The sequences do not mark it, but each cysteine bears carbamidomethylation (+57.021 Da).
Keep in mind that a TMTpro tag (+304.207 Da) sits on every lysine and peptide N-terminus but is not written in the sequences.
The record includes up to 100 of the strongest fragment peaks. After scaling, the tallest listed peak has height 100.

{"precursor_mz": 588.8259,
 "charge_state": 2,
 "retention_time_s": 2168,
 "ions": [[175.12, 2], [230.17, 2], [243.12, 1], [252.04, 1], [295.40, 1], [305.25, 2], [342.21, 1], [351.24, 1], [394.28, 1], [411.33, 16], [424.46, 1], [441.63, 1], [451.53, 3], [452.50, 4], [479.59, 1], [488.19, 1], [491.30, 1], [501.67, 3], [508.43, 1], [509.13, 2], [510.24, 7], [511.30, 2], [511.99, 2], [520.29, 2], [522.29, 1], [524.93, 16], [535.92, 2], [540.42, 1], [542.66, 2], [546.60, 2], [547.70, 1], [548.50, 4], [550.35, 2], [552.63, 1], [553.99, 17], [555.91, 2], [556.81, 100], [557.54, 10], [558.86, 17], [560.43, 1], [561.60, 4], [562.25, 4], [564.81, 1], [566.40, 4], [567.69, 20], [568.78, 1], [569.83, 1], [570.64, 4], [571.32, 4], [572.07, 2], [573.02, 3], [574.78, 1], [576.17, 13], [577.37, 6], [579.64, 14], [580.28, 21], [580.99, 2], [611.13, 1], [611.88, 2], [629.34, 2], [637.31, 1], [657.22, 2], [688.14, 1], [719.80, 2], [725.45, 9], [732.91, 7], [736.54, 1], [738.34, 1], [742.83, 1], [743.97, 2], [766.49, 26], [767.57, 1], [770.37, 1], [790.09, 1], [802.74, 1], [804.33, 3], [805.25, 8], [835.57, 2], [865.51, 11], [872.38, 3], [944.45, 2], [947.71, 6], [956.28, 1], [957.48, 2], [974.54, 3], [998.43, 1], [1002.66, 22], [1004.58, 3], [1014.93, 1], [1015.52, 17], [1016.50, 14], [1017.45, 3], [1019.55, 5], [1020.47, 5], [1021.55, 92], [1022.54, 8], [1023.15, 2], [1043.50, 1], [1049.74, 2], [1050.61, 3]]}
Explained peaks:
* 175.12 = y1
* 411.33 = y3
* 452.50 = b1
* 548.50 = b2-18
* 566.40 = b2
* 579.64 = precursor-18^2
* 725.45 = y6
* 766.49 = b4
* 767.57 = b4 iso1
* 865.51 = b5
* 1002.66 = b6
Match: FNAEVHR - 98%
Modified residues: only the fixed ones
Formula: C46[13C]7H82N14[15N]2O14
Monoisotopic mass: 1175.6372 Da
Intensity explained: 18%
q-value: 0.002
Species: Mus musculus
Residues the ladder does not order: A3-E4

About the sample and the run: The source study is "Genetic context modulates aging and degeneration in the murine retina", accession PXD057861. Organism of origin: Mus musculus. Experimental condition: material: retina; mixed conditions: nine mouse strains at 4, 12 and 18 months, both sexes, plus pooled carrier channel. Proteins were subjected to digestion with trypsin. Spectra were recorded on Orbitrap Eclipse using CID fragmentation. Fragments were measured at unit resolution, so match them within 0.5 m/z.